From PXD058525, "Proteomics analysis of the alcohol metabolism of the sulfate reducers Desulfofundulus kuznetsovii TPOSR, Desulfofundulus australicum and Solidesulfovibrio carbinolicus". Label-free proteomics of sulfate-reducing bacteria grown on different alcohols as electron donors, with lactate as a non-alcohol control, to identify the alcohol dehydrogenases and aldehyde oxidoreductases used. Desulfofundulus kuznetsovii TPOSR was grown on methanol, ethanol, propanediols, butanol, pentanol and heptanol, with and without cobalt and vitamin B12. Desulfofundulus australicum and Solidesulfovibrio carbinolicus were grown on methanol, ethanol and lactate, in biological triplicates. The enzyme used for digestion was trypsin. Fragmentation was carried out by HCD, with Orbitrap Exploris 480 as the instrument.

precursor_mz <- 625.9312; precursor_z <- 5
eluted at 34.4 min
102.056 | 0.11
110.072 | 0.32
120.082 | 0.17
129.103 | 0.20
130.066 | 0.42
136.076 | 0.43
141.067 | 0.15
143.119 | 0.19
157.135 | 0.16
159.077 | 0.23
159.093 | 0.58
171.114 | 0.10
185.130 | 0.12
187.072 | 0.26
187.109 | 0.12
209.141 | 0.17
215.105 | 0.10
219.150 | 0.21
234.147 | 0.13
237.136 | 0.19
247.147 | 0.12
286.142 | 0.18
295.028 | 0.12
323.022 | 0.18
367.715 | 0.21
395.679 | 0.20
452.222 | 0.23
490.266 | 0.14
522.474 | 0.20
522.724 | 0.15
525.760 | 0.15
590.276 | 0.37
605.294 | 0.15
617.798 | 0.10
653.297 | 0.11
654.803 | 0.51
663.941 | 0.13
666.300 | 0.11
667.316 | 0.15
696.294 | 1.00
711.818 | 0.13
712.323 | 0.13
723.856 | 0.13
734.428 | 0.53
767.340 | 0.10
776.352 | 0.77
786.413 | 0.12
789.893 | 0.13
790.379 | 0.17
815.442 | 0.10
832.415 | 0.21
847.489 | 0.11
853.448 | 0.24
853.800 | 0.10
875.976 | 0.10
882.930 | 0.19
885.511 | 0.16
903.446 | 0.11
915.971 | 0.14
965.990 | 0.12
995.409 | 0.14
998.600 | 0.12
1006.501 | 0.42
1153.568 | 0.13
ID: GEADVDKLEWGALNVHNPAVYLPSFAGKK (weak)
Precursor neutral mass: 3124.620 Da
Annotation:
ion	m/z
y(7)	734.428
y(7)^2	367.715
y(8)	847.489
b(2)	187.072
y(1)-18	129.103
b(15)-18^2	790.379
a(2)	159.077
internal ADV	286.142
Imm-E	102.056
Imm-H	110.072
Imm-F	120.082
Imm-Y	136.076
Imm-W	159.093